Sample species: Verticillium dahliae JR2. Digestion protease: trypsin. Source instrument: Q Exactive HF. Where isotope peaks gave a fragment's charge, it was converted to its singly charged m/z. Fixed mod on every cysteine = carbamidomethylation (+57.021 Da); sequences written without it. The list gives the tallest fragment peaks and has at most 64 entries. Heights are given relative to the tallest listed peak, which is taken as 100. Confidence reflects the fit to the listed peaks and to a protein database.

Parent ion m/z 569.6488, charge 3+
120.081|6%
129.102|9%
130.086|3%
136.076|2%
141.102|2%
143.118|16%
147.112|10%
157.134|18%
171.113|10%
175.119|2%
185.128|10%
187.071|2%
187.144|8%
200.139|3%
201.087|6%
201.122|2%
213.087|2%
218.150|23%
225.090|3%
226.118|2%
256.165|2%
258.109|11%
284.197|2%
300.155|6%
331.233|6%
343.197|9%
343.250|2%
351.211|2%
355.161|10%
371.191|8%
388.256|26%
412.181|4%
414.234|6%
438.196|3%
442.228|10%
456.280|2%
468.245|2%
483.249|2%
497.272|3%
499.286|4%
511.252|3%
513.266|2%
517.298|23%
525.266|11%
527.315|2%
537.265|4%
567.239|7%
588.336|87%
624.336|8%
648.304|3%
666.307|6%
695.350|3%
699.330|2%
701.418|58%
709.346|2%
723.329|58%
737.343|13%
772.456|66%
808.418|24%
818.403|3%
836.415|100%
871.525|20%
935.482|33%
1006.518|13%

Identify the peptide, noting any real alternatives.
VPDPGAEGIVAIAEGIAK 0.99

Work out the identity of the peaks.
129.102  y1-18
130.086  y1-17
143.118  GI-28 internal
147.112  y1
157.134  AI-28 internal
171.113  GI internal
185.128  AI internal
187.071  EG internal
200.139  y2-18
201.087  AE internal
201.122  y2-17
213.087  PD internal
218.150  y2
226.118  PGA internal
256.165  AIA internal
258.109  GAE internal
284.197  IVA internal
300.155  EGI internal
331.233  y3
351.211  y7^2+
355.161  PGAE internal
371.191  AEGI internal
388.256  y4
412.181  PGAEG internal
438.196  PDPGA internal
499.286  y5-18
517.298  y5
525.266  PGAEGI internal
537.265  b6
567.239  PDPGAE internal
588.336  y6
648.304  b7-18
666.307  b7
701.418  y7
723.329  b8
772.456  y8
808.418  a9
818.403  b9-18
836.415  b9
871.525  y9
935.482  b10
1006.518  b11